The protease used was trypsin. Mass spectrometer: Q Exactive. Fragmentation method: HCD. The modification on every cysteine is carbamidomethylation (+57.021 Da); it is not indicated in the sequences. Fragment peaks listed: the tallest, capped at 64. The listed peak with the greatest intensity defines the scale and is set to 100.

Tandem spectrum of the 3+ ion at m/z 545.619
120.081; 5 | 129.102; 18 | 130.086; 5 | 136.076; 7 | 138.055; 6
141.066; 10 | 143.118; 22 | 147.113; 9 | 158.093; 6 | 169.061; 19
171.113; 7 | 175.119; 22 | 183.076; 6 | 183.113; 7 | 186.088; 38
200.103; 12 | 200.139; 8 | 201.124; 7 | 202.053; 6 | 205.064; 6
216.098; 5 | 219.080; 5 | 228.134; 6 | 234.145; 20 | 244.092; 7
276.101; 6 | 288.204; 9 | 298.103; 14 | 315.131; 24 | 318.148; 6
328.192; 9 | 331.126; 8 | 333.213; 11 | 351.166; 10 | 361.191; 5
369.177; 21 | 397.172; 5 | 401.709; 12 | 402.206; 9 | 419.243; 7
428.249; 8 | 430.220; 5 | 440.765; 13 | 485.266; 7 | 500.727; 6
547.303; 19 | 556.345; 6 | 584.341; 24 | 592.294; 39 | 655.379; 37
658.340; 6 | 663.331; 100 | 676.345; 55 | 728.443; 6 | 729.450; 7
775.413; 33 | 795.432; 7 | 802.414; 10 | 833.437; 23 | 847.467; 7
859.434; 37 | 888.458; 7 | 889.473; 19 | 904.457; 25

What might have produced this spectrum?
KADIGVAM[Oxidation]GIAGSDVSK
Confidence: confident

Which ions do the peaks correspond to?
* 129.102 = y1-H2O
* 130.086 = y1-NH3
* 147.113 = y1
* 183.113 = b2-NH3
* 200.139 = b2
* 216.098 = int(AGS)
* 228.134 = int(GVA)
* 234.145 = y2
* 276.101 = int(AM[Oxidation]G)
* 318.148 = int(VAM[Oxidation])
* 328.192 = b7²⁺
* 331.126 = int(AGSD)
* 333.213 = y3
* 401.709 = b8²⁺
* 428.249 = b4
* 430.220 = b9²⁺
* 556.345 = a6
* 584.341 = b6
* 592.294 = y6
* 655.379 = b7
* 663.331 = y7
* 795.432 = b9-CH4SO
* 802.414 = b8
* 833.437 = y9
* 859.434 = b9

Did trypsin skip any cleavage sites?
1 found, after K1.

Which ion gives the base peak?
That peak, m/z 663.331, is y7: the last 7 residues (AGSDVSK), charge 1+.

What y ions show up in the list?
y1, y2, y3, y6, y7 and y9.